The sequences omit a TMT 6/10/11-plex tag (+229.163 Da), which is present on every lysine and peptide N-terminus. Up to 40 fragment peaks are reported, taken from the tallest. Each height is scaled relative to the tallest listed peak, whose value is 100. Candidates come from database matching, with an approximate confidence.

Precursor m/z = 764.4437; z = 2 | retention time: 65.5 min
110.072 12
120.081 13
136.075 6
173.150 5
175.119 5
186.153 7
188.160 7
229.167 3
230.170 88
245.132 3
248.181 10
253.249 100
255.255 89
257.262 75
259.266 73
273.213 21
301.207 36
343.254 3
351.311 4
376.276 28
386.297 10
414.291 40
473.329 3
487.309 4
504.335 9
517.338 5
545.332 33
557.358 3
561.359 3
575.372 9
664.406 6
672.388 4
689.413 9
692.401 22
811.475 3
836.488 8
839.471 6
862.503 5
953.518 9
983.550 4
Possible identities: {"ALMFFNAQK": 0.99}
Modified residues: only the fixed ones; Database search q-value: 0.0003; Source protein: Endoglucanase (KIW84_014684, A0A9D5GZR1); Protein positions: 117-125; Order taken from the database: none
What each peak is:
110.072 12 ?
120.081 13 F immonium
136.075 6 ?
173.150 5 ?
175.119 5 ?
186.153 7 ?
188.160 7 ?
229.167 3 ?
230.170 88 tag ion
245.132 3 ?
248.181 10 ?
253.249 100 ?
255.255 89 ?
257.262 75 ?
259.266 73 ?
273.213 21 a(1)
301.207 36 b(1)
343.254 3 ?
351.311 4 ?
376.276 28 y(1)
386.297 10 a(2)
414.291 40 b(2)
473.329 3 ?
487.309 4 y(2)-NH3
504.335 9 y(2)
517.338 5 a(3)
545.332 33 b(3)
557.358 3 y(3)-H2O
561.359 3 ?
575.372 9 y(3)
664.406 6 a(4)
672.388 4 y(4)-NH3
689.413 9 y(4)
692.401 22 b(4)
811.475 3 a(5)
836.488 8 y(5)
839.471 6 b(5)
862.503 5 ?
953.518 9 b(6)
983.550 4 y(6)

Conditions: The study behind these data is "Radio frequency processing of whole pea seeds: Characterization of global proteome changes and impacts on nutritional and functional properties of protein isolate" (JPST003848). Biological source: Lathyrus oleraceus subsp. oleraceus. Protein cleavage by trypsin. Instrument | Q Exactive.